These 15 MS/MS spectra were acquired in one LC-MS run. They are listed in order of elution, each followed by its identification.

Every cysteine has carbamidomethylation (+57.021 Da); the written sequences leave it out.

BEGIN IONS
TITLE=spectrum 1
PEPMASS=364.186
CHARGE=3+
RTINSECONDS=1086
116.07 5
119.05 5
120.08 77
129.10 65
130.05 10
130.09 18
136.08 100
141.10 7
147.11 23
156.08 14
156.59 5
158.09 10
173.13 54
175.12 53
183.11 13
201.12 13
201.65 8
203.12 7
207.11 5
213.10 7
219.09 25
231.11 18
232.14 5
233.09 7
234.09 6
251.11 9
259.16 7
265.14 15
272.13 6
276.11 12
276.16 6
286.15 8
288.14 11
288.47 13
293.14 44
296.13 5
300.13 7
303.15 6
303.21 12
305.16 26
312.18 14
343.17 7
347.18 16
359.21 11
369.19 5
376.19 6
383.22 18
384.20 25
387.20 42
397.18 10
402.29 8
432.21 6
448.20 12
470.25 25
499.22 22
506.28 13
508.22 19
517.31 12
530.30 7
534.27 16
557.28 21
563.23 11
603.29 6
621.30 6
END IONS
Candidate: RETFSSAHR
Est. probability: 0.99
Alternative assignments: none
Chemical formula: C45H71N17O15
Assigned peaks: 120.08 (F immonium), 156.59 (y2^2), 158.09 (y1-NH3), 175.12 (y1), 286.15 (b2), 312.18 (y2), 359.21 (a3), 369.19 (b3-H2O), 383.22 (y3), 387.20 (b3), 470.25 (y4), 506.28 (a4), 534.27 (b4), 557.28 (y5), 603.29 (b5-H2O), 621.30 (b5)

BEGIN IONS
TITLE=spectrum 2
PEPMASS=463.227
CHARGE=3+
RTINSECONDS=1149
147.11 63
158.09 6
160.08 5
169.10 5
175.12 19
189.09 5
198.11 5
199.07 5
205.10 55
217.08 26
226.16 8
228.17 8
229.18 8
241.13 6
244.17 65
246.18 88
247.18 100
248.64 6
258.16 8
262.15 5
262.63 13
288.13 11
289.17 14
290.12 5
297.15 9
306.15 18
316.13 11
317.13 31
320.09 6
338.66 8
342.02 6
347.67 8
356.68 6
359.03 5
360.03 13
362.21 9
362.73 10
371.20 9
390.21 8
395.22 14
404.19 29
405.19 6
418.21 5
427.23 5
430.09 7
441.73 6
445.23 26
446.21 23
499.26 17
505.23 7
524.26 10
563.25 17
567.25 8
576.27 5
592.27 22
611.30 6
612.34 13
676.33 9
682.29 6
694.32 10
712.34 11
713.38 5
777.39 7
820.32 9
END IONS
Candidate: TRHESTLGM[Oxidation]DPK
Est. probability: 0.99
Alternative assignments: none
Chemical formula: C56H94N18O21S
Assigned peaks: 147.11 (y1), 198.11 (b3^2), 226.16 (y2-H2O), 241.13 (b2-NH3), 244.17 (y2), 258.16 (b2), 262.63 (b4^2), 297.15 (b5-H2O^2), 306.15 (b5^2), 320.09 (int GM[Oxidation]D), 347.67 (b6-H2O^2), 356.68 (b6^2), 395.22 (b3), 441.73 (b8^2), 524.26 (b4), 563.25 (y5), 611.30 (b5), 676.33 (y6), 694.32 (b6-H2O), 712.34 (b6), 777.39 (y7)

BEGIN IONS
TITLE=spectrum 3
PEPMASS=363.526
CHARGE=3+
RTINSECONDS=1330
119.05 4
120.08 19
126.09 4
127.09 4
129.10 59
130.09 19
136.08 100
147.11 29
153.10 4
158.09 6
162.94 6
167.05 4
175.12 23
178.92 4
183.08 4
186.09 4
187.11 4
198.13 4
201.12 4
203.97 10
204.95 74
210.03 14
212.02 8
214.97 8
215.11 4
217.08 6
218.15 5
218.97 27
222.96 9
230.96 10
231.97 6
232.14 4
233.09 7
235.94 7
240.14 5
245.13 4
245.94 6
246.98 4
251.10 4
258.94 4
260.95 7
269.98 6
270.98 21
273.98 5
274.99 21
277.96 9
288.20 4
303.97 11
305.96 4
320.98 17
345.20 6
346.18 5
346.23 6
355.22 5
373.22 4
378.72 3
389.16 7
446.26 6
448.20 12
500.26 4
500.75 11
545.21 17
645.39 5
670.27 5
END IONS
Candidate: AQDEAKDLAK
Est. probability: 0.90
Alternative assignments: none
Chemical formula: C45H77N13O18
Assigned peaks: 129.10 (y1-H2O), 130.09 (y1-NH3), 147.11 (y1), 183.08 (b2-NH3), 201.12 (y2-NH3), 218.15 (y2), 378.72 (y7-H2O^2), 446.26 (y4), 500.26 (y9-H2O^2), 500.75 (y9-NH3^2), 645.39 (y6)

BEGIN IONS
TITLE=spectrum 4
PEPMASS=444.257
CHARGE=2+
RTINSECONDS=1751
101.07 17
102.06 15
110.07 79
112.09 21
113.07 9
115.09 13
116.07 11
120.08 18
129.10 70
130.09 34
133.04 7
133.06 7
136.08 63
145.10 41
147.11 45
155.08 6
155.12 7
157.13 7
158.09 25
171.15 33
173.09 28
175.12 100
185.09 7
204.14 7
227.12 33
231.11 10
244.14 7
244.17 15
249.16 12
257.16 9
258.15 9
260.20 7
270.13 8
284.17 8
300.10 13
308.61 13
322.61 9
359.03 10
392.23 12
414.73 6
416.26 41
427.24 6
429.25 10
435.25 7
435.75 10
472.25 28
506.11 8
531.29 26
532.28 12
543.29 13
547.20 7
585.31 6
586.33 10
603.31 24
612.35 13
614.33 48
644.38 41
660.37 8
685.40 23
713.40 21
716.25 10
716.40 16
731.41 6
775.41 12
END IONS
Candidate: SRLDAAVR
Est. probability: 0.99
Alternative assignments: none
Chemical formula: C36H66N14O12
Assigned peaks: 112.09 (R-NH3 immonium), 158.09 (y1-NH3), 175.12 (y1), 227.12 (b2-NH3), 244.14 (b2), 257.16 (y2-NH3), 392.23 (y7-NH3^2), 416.26 (y4), 435.25 (precursor-H2O^2), 472.25 (b4), 531.29 (y5), 543.29 (b5), 586.33 (a6), 614.33 (b6), 644.38 (y6), 685.40 (a7), 713.40 (b7)

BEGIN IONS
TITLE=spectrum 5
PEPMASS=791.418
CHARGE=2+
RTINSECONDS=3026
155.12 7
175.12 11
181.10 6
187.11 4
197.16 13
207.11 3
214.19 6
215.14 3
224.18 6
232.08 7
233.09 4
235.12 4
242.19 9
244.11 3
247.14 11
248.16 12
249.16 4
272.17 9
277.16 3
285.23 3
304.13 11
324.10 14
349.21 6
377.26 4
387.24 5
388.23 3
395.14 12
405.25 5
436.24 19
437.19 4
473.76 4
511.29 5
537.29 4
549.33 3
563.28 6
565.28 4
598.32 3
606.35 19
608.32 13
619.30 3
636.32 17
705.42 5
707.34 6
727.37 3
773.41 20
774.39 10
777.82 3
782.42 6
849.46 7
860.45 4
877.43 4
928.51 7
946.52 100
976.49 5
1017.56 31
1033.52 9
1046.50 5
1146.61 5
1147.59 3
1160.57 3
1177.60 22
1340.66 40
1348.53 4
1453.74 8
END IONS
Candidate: KIYCAPGSVGISTTK
Est. probability: 0.99
Alternative assignments: none
Chemical formula: C69H116N18O22S
Assigned peaks: 187.11 (int SV), 214.19 (a2), 224.18 (b2-H2O), 232.08 (int CA), 242.19 (b2), 248.16 (y2), 249.16 (int IY-CO), 277.16 (int IY), 324.10 (int YC), 349.21 (y3), 377.26 (a3), 387.24 (b3-H2O), 388.23 (b3-NH3), 395.14 (int YCA), 405.25 (b3), 436.24 (y4), 437.19 (int IYC), 473.76 (y10^2), 511.29 (int PGSVGI), 537.29 (a4), 549.33 (y5), 565.28 (b4), 606.35 (y6), 608.32 (b12-H2O^2), 619.30 (b5-NH3), 636.32 (b5), 705.42 (y7), 727.37 (y14^2), 782.42 (precursor-H2O^2), 849.46 (y9), 877.43 (b8), 928.51 (y10-H2O), 946.52 (y10), 976.49 (b9), 1017.56 (y11), 1033.52 (b10), 1146.61 (b11), 1160.57 (y12-NH3), 1177.60 (y12), 1340.66 (y13), 1453.74 (y14)

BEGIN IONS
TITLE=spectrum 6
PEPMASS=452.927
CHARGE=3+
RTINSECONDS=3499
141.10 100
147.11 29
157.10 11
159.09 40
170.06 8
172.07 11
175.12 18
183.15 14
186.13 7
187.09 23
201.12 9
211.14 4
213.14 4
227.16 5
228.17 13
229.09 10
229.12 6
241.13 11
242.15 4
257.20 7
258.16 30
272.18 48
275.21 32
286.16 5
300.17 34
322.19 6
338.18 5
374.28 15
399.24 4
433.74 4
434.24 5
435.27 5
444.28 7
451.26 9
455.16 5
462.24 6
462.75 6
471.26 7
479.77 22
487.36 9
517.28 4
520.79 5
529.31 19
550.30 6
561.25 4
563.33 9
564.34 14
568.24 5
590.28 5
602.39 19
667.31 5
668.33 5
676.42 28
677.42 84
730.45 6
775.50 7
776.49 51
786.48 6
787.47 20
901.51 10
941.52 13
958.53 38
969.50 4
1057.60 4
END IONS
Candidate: LWVGNGQDIVKK
Est. probability: 0.99
Alternative assignments: none
Chemical formula: C62H101N17O17
Assigned peaks: 147.11 (y1), 159.09 (W immonium), 229.09 (int GNG), 257.20 (y2-H2O), 272.18 (a2), 275.21 (y2), 300.17 (b2), 374.28 (y3), 399.24 (b3), 451.26 (y8^2), 471.26 (y9-NH3^2), 479.77 (y9^2), 487.36 (y4), 520.79 (y10-NH3^2), 529.31 (y10^2), 602.39 (y5), 730.45 (y6), 787.47 (y7), 901.51 (y8), 958.53 (y9), 1057.60 (y10)

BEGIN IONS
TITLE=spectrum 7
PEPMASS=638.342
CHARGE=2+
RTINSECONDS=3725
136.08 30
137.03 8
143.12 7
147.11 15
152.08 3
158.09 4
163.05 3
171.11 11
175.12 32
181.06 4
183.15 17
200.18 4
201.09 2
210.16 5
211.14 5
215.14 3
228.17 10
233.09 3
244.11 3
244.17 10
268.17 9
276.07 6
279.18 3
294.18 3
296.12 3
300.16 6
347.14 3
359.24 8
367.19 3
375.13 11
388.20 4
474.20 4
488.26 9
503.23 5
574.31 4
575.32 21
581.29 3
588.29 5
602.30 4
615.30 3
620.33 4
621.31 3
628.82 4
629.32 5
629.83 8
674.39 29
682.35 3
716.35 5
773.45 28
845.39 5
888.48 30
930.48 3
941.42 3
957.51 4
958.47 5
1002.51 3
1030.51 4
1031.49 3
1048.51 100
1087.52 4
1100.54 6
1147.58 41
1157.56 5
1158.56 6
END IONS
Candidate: KVCDVVSELAR
Est. probability: 0.99
Alternative assignments: none
Chemical formula: C53H94N16O18S
Assigned peaks: 158.09 (y1-NH3), 175.12 (y1), 200.18 (a2), 210.16 (b2-H2O), 211.14 (b2-NH3), 228.17 (b2), 276.07 (int CD), 359.24 (y3), 375.13 (int VCD), 388.20 (b3), 474.20 (int VCDV), 503.23 (b4), 574.31 (a5), 575.32 (y5), 602.30 (b5), 629.83 (precursor-NH3^2), 674.39 (y6), 773.45 (y7), 888.48 (y8), 1031.49 (y9-NH3), 1048.51 (y9), 1147.58 (y10)

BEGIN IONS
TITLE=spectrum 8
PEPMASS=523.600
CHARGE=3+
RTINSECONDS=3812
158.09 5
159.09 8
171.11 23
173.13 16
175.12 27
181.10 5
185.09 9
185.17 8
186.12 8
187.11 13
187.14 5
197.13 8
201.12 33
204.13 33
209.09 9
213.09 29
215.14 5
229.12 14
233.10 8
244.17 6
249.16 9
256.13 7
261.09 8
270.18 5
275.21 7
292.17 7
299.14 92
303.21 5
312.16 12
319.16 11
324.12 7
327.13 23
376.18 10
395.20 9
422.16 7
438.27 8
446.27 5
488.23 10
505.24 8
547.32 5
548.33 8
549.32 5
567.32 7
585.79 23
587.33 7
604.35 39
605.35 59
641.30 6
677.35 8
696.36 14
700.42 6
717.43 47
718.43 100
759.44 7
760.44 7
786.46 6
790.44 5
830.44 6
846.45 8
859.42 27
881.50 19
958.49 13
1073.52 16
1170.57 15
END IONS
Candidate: GLVEPDVYEEYKK
Est. probability: 0.99
Alternative assignments: none
Chemical formula: C72H109N15O24
Assigned peaks: 171.11 (b2), 270.18 (b3), 275.21 (y2), 438.27 (y3), 567.32 (y4), 585.79 (y9^2), 641.30 (y10-H2O^2), 696.36 (y5), 859.42 (y6), 958.49 (y7), 1073.52 (y8), 1170.57 (y9)

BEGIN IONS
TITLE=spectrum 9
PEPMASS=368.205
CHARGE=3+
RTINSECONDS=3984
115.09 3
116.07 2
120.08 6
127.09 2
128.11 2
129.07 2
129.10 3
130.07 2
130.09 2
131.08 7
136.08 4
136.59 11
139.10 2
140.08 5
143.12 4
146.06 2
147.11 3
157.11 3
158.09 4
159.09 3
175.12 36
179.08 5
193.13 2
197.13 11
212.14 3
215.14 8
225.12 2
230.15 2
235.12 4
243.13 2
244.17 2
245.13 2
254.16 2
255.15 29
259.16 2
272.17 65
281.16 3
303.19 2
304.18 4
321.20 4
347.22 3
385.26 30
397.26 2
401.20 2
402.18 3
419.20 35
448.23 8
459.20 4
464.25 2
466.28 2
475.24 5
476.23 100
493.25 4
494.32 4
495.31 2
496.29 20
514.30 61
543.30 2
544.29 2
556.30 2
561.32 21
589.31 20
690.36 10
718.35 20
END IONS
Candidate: RFDGIEIPR
Est. probability: 0.99
Alternative assignments: none
Chemical formula: C49H79N15O14
Assigned peaks: 120.08 (F immonium), 136.59 (y2^2), 157.11 (y1-H2O), 158.09 (y1-NH3), 175.12 (y1), 193.13 (y3^2), 215.14 (int IE-CO), 225.12 (int IE-H2O), 243.13 (int IE), 254.16 (y2-H2O), 255.15 (y2-NH3), 272.17 (y2), 304.18 (b2), 385.26 (y3), 401.20 (b3-H2O), 402.18 (b3-NH3), 419.20 (b3), 448.23 (a4), 459.20 (b4-NH3), 476.23 (b4), 496.29 (y4-H2O), 514.30 (y4), 561.32 (a5), 589.31 (b5), 690.36 (a6), 718.35 (b6)

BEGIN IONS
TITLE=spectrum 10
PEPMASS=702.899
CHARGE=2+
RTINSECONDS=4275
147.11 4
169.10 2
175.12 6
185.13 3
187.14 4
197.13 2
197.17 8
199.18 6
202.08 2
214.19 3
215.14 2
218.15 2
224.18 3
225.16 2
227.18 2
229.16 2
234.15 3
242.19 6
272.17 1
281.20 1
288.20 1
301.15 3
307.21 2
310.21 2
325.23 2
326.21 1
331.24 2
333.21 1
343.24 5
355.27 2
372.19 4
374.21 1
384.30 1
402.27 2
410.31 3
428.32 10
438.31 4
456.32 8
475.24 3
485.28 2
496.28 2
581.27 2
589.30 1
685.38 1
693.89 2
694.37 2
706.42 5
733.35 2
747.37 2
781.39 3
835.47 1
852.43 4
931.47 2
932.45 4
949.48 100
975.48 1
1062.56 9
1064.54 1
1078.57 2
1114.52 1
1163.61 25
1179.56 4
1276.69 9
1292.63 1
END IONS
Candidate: KLTIPASLGYGER
Est. probability: 0.99
Alternative assignments: none
Chemical formula: C63H105N17O19
Assigned peaks: 169.10 (int PA), 175.12 (y1), 187.14 (int LT-CO), 197.13 (int LT-H2O), 214.19 (a2), 215.14 (int LT), 224.18 (b2-H2O), 225.16 (b2-NH3), 242.19 (b2), 325.23 (b3-H2O), 326.21 (b3-NH3), 343.24 (b3), 428.32 (a4), 438.31 (b4-H2O), 456.32 (b4), 475.24 (y9^2), 581.27 (y5), 589.30 (int PASLGY), 693.89 (precursor-H2O^2), 781.39 (y7), 852.43 (y8), 931.47 (y9-H2O), 932.45 (y9-NH3), 949.48 (y9), 1062.56 (y10), 1163.61 (y11), 1276.69 (y12)
Probably mixed in: ILDNDEPLYVSK (2+), giving 147.11 (y1), 227.18 (b2), 234.15 (y2), 333.21 (y3), 496.28 (y4), 706.42 (y6), 1064.54 (y9), 1179.56 (y10), 1292.63 (y11)

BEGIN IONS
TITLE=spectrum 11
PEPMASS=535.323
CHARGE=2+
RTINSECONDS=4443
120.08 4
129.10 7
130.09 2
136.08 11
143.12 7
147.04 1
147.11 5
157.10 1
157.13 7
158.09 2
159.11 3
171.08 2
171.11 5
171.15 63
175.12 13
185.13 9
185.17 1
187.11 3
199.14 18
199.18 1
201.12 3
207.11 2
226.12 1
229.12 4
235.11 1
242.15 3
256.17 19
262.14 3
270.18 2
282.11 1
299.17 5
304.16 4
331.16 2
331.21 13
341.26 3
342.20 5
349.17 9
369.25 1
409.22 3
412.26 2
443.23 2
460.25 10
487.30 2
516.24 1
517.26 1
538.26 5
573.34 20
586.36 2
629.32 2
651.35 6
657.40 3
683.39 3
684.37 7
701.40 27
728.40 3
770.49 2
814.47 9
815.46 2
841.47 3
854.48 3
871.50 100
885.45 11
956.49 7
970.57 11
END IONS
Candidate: VVGLQLEGVR
Est. probability: 0.99
Alternative assignments: none
Chemical formula: C47H84N14O14
Assigned peaks: 129.10 (int VG-CO), 143.12 (int GL-CO), 157.10 (int VG), 158.09 (y1-NH3), 171.11 (int GL), 171.15 (a2), 175.12 (y1), 199.14 (b2), 242.15 (int LQ), 256.17 (b3), 270.18 (int VGL), 299.17 (int GLQ), 331.21 (y3), 341.26 (a4), 342.20 (y6-H2O^2), 369.25 (b4), 412.26 (int GLQL), 460.25 (y4), 573.34 (y5), 683.39 (y6-H2O), 684.37 (y6-NH3), 701.40 (y6), 854.48 (y8-NH3), 871.50 (y8), 970.57 (y9)
Probably mixed in: IAAYIESFR (2+), giving 185.13 (b2), 409.22 (y3), 538.26 (y4), 651.35 (y5), 885.45 (y7), 956.49 (y8)

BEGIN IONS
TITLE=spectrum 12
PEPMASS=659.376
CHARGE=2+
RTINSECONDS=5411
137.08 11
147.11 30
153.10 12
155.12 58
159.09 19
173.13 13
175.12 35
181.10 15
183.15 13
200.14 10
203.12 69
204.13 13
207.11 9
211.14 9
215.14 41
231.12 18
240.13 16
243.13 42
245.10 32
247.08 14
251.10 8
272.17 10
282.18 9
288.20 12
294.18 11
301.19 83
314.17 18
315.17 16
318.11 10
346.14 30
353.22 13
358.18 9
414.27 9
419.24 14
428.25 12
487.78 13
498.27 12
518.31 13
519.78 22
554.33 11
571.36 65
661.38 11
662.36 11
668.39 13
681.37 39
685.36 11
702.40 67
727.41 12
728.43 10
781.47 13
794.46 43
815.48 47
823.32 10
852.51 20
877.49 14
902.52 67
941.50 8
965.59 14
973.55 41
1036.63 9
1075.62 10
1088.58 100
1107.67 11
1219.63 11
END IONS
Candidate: LEAYISNIIPGK
Est. probability: 0.99
Alternative assignments: none
Chemical formula: C61H100N14O18
Assigned peaks: 147.11 (y1), 204.13 (y2), 215.14 (a2), 243.13 (b2), 301.19 (y3), 314.17 (b3), 414.27 (y4), 728.43 (y7), 1075.62 (y10)
Probably mixed in: VMDASIMPSVIR (2+), giving 175.12 (y1), 231.12 (b2), 288.20 (y2), 346.14 (b3), 571.36 (y5), 702.40 (y6), 815.48 (y7), 902.52 (y8), 973.55 (y9), 1088.58 (y10), 1219.63 (y11)

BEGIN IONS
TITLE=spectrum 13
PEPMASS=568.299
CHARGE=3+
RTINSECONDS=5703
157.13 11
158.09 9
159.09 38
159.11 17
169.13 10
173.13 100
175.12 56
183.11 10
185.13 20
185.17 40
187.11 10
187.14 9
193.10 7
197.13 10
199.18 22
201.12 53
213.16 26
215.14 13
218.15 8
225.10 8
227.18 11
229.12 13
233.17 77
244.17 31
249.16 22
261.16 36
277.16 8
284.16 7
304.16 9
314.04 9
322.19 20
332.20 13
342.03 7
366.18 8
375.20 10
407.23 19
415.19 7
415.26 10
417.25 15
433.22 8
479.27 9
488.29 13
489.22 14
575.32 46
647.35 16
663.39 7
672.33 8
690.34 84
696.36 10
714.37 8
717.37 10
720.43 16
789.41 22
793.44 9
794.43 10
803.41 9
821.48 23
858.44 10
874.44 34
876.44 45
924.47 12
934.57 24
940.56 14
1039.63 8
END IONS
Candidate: VLLDADSLSVDSAIER
Est. probability: 0.99
Alternative assignments: none
Chemical formula: C72H123N19O28
Assigned peaks: 158.09 (y1-NH3), 175.12 (y1), 185.17 (a2), 213.16 (b2), 304.16 (y2), 417.25 (y3), 488.29 (y4), 575.32 (y5), 672.33 (y6-H2O), 690.34 (y6), 696.36 (b7-H2O), 714.37 (b7), 789.41 (y7), 858.44 (y8-H2O), 876.44 (y8)

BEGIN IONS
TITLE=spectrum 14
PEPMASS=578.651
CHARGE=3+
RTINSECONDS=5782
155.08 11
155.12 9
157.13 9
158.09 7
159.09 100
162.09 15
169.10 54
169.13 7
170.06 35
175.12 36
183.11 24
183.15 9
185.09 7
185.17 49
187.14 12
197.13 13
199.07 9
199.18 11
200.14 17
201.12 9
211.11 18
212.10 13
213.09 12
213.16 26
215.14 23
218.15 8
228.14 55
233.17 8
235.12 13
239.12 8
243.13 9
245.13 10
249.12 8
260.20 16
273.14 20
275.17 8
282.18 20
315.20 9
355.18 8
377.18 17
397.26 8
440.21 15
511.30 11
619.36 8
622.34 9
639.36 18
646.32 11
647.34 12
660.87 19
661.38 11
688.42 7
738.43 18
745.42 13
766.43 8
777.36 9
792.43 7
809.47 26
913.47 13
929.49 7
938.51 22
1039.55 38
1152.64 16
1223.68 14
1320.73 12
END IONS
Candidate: INWPALTEAVQNHIK
Est. probability: 0.99
Alternative assignments: none
Chemical formula: C79H124N22O22
Assigned peaks: 159.09 (W immonium), 200.14 (a2), 211.11 (b2-NH3), 228.14 (b2), 260.20 (y2), 282.18 (int PAL), 355.18 (int WPA), 397.26 (y3), 511.30 (y4), 622.34 (y5-NH3), 639.36 (y5), 660.87 (y12^2), 738.43 (y6), 809.47 (y7), 938.51 (y8), 1039.55 (y9), 1152.64 (y10), 1223.68 (y11), 1320.73 (y12)

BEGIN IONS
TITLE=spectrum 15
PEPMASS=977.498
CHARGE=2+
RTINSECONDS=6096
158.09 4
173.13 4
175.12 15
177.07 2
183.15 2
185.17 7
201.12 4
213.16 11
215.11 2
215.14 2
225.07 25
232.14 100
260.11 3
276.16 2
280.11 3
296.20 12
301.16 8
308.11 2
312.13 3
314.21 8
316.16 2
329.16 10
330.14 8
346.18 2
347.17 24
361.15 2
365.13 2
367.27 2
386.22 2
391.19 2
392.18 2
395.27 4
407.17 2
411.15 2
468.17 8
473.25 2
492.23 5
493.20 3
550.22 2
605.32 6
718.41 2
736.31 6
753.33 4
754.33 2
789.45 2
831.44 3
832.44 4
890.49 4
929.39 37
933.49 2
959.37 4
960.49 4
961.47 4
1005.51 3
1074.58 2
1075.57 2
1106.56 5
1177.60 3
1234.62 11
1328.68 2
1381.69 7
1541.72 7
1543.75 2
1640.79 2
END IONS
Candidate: VLTVCFGATDTALLTDEK
Est. probability: 0.99
Alternative assignments: none
Chemical formula: C85H140N20O30S
Assigned peaks: 185.17 (a2), 213.16 (b2), 276.16 (y2), 296.20 (b3-H2O), 314.21 (b3), 361.15 (int TVC), 365.13 (int CFG), 391.19 (y3), 395.27 (b4-H2O), 407.17 (int VCF), 492.23 (y4), 605.32 (y5), 890.49 (y8), 1005.51 (y9), 1106.56 (y10), 1177.60 (y11), 1234.62 (y12), 1381.69 (y13), 1541.72 (y14), 1640.79 (y15)

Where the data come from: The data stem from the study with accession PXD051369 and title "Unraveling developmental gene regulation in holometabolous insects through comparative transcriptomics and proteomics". The sample is from Bombyx mori. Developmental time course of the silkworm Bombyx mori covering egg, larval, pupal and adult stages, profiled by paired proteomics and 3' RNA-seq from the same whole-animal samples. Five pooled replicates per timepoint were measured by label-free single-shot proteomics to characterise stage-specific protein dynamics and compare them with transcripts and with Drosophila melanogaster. Experimental condition: material: whole animal; time: pupa, day 3 post-pupation; stage: pupa. The protein sample was treated with trypsin for digestion. Instrument used: Orbitrap Exploris 480. Fragmentation used: HCD.